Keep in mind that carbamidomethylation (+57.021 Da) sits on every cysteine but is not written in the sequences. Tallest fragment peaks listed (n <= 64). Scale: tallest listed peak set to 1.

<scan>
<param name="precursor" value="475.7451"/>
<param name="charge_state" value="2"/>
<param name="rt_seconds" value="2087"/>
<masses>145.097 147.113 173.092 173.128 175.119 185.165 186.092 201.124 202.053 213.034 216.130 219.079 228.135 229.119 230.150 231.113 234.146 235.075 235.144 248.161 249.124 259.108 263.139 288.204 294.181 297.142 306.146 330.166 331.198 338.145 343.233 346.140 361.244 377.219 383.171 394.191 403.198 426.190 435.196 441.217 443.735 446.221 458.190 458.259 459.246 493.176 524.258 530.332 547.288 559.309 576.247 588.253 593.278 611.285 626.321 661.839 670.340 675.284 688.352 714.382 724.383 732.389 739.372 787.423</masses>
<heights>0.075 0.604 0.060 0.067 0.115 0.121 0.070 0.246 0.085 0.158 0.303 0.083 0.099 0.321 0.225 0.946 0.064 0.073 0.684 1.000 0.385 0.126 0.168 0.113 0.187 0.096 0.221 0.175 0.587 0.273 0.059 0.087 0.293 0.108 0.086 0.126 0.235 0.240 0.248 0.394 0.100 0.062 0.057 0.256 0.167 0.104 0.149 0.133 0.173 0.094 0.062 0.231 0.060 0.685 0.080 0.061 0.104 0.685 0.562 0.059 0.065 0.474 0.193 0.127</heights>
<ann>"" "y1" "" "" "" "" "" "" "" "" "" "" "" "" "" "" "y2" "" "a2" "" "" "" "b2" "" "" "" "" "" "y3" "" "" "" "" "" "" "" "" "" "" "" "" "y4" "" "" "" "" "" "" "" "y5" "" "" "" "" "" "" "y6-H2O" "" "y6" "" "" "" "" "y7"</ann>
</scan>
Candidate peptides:
* YVELDPSK: 99%
Modified residues: none
Formula: C43H67N9O15
Calculated monoisotopic mass: 949.4757 Da
Matched intensity: 21%
Cleavages seen: 7 of 7
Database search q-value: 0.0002
Protein match: Ras GTPase-activating protein 4B (RASA4B, A0A3Q1MDD9)
Protein positions: 380-387
Measured neutral mass: 949.476 Da
Stretches of unproven order: none

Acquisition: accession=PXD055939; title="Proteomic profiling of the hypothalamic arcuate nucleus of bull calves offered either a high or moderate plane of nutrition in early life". The sample under study is from Bos taurus. Sample conditions: material: hypothalamic arcuate nucleus. Peptides were produced with trypsin as the protease. Which instrument and fragmentation? Q Exactive HF and HCD.